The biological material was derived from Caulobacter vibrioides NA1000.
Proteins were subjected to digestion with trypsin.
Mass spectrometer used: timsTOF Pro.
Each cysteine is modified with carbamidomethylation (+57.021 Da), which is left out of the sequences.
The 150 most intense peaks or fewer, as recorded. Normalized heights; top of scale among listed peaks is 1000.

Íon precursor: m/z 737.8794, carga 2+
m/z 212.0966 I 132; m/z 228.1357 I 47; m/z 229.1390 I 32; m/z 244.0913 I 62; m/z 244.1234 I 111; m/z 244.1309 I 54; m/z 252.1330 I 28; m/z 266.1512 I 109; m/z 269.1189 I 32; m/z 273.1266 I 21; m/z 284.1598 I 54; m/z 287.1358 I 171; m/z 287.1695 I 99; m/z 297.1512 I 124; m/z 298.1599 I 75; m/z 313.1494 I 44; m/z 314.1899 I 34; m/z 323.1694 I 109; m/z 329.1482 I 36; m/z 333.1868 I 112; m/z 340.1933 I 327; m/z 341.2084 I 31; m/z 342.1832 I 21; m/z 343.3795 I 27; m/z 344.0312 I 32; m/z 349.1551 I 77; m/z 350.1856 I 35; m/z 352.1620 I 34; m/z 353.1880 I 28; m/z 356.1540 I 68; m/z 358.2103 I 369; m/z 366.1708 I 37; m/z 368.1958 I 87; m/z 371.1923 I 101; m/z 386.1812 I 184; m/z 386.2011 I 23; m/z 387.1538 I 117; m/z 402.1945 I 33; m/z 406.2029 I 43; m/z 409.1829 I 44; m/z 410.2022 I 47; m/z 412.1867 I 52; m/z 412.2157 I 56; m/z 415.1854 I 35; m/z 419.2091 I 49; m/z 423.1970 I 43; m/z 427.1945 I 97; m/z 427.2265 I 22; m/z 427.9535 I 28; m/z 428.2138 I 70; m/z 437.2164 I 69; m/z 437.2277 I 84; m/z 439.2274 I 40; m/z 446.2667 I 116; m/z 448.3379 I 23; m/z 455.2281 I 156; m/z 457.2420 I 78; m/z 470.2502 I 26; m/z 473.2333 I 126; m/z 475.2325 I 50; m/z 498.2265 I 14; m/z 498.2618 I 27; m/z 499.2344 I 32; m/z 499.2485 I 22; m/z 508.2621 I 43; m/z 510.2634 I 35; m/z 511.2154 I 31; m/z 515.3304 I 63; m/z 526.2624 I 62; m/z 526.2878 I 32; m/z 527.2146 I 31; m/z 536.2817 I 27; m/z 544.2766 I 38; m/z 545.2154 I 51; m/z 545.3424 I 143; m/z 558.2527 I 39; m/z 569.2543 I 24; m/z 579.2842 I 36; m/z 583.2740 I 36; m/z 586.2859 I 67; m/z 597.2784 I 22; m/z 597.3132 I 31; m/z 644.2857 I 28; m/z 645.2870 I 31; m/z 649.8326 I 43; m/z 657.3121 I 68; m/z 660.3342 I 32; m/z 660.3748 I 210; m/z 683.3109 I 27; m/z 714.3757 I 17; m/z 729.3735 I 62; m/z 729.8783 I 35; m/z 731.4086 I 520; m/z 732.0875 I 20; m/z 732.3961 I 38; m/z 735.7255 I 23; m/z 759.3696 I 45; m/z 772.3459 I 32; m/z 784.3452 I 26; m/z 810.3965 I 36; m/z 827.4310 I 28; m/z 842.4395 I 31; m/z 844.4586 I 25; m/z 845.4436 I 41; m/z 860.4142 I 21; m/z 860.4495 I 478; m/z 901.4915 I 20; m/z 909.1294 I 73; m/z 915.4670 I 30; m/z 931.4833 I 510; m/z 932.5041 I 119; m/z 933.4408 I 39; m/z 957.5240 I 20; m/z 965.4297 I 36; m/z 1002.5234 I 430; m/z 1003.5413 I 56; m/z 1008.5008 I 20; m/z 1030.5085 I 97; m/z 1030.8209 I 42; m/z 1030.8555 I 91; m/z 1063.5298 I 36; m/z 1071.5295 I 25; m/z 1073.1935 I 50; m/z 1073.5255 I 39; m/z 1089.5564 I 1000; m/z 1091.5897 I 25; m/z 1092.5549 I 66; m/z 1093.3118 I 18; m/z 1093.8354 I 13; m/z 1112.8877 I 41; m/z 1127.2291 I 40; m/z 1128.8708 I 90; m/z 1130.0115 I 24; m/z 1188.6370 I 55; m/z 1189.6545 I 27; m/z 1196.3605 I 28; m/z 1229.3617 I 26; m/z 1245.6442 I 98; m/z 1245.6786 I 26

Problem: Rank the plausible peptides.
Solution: ASAGVSAAEADVLSAR
P(correct): 99%

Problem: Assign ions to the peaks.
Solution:
1089.56 y11
731.41 y7
931.48 y9
860.45 y8
1002.52 y10
358.21 a5
660.37 y6
287.14 b4
455.23 b6-H2O
545.34 y5
473.23 b6
387.15 int(AEAD)
446.27 y4
333.19 y3
1245.64 y13
368.20 b5-H2O
457.24 y9-H2O++
526.26 b7-H2O
729.37 prec-NH3++
1188.64 y12
244.13 int(GVS)
228.14 int(AGV)
649.83 y14-H2O++
544.28 b7
415.19 int(EADV)
729.88 prec-NH3++ M+1
842.44 y8-H2O
536.28 y11-H2O++
1071.53 y11-H2O
386.20 b5
714.38 y7-NH3

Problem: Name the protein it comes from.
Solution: Type I secretion outer membrane protein rsaFb (rsaFb, A0A0H3C7S5), residues 113 to 128.

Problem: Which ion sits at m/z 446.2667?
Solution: The ion at m/z 446.2667 is y4, corresponding to the last 4 residues (LSAR), charge 1+.